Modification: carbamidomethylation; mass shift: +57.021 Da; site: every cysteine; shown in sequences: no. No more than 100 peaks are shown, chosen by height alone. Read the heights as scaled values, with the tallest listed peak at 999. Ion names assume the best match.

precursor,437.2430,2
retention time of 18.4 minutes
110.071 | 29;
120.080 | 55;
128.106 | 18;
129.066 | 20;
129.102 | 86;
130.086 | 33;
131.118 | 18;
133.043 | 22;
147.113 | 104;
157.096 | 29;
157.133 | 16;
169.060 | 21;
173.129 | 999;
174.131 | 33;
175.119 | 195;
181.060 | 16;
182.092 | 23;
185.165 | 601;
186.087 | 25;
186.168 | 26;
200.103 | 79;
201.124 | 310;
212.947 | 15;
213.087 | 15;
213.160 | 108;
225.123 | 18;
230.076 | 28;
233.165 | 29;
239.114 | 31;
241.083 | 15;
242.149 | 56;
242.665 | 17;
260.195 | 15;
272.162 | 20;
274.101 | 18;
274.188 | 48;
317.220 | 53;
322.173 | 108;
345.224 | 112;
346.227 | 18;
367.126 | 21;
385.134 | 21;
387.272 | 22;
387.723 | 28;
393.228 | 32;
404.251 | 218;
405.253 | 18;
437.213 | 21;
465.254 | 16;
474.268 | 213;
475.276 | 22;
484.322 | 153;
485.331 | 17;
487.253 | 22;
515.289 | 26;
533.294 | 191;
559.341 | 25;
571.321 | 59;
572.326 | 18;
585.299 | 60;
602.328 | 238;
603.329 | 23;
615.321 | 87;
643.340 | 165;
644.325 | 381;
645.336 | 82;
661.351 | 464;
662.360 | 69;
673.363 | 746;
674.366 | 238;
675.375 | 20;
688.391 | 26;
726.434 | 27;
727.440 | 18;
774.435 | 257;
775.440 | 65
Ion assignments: 175.12: y1, 274.19: y2, 345.22: y3, 474.27: y4, 602.33: y5, 673.36: y6, 201.12: b2, 272.16: b3, 585.30: y5-17, 173.13: a2, 200.10: int AQ, 174.13: a2 M+1, 346.23: y3 M+1, 475.28: y4 M+1, 603.33: y5 M+1, 674.37: y6 M+1, 675.38: y6 M+2
Match: SLAQEAVR
How sure: confident, 99%
Lower-ranked matches: none found
PTMs: none | Chemical formula: C36H64N12O13 | Theoretical neutral mass: 872.4716 Da | Precursor error: -0.2 ppm | Cleavages seen: 6 of 7 | Neutral mass: 872.471 Da | Order not fixed by the main ion series: S1-L2

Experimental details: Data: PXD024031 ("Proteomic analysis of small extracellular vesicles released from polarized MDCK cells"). Sample species: Canis lupus familiaris. Experimental condition: strain: MDCK; material: small extracellular vesicles (100,000 g pellet) from conditioned medium; medium: culture medium without fetal bovine serum. Proteins were cut into peptides with trypsin. Tandem mass spectra were obtained on Q Exactive.